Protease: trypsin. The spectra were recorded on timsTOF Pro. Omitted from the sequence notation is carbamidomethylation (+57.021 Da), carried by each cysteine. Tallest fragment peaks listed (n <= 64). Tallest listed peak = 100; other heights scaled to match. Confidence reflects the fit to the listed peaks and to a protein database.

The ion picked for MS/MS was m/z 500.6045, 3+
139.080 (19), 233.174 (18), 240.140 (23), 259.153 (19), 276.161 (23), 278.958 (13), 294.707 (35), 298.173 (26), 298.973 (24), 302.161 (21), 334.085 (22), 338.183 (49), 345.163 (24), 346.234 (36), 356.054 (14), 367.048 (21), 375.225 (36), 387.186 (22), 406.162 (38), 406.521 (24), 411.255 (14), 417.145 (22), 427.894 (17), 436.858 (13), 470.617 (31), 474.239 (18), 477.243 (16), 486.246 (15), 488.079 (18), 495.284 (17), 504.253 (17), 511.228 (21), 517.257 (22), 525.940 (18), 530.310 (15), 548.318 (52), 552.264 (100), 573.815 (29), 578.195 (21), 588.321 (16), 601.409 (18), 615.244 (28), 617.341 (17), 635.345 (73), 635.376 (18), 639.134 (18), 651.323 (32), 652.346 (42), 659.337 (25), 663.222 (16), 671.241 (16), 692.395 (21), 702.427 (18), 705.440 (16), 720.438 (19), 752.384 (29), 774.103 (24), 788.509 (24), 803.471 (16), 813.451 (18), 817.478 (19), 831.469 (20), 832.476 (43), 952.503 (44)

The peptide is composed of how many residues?
The peptide has 13 residues.

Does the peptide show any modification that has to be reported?
Nope.

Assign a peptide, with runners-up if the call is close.
LSHPLSLTVFEEK
Assignment confidence: high, 90%

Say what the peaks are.
y4 at 552.26, b6 at 635.35, b5 at 548.32, b3 at 338.18, y8 at 952.50, internal-FEE at 406.16, y5 at 651.32, y6 at 752.38, internal-PLS at 298.17, y3-H2O at 387.19, b8-H2O at 831.47, b6-H2O at 617.34, b5-H2O at 530.31